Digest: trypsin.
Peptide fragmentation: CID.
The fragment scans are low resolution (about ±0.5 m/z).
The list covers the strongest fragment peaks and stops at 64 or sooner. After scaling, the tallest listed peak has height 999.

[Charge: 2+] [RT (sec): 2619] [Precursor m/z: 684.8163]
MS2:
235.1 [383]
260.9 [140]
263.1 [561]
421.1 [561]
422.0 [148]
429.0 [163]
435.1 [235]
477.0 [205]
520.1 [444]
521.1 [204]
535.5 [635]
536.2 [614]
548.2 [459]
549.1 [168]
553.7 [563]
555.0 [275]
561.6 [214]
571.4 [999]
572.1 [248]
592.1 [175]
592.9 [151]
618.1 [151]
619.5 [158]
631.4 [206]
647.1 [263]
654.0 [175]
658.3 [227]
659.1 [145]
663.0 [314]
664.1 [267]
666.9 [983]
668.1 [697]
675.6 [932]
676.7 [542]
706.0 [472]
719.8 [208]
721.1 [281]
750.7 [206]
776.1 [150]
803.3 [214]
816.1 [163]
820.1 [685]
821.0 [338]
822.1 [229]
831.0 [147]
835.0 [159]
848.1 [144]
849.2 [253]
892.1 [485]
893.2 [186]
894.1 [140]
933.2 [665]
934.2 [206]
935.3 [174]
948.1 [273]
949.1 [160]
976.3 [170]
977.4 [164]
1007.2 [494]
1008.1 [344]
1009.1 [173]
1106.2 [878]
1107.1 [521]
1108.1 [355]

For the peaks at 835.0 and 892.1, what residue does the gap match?
A residue mass of 57.0, that of glycine (G), matches the observed gap of 57.1.

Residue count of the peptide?
The peptide is 11 residues long.

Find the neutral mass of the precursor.
Mass (neutral) 1367.618 Da, computed as (m/z − 1.00728) × 2.

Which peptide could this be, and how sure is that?
#1 YVVDGEWVC[Carbamidomethyl]NK	99%

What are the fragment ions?
260.9: y2 | 421.1: y3 | 520.1: y4 | 706.0: y5 | 835.0: y6 | 892.1: y7 | 1007.2: y8 | 1106.2: y9 | 553.7: y9 2+ | 263.1: b2 | 477.0: b4 | 663.0: b6 | 849.2: b7 | 948.1: b8 | 831.0: b7-H2O | 235.1: a2 | 675.6: p-H2O 2+ | 422.0: y3 13C | 521.1: y4 13C | 893.2: y7 13C | 949.1: b8 13C | 1008.1: y8 13C | 1107.1: y9 13C

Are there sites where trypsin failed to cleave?
Count: 0.

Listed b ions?
b2, b4, b6, b7 and b8.

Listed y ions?
y2, y3, y4, y5, y6, y7, y8 and y9.

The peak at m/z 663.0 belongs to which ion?
That's b6 at m/z 663.0, in other words the first 6 residues (YVVDGE), charge 1+.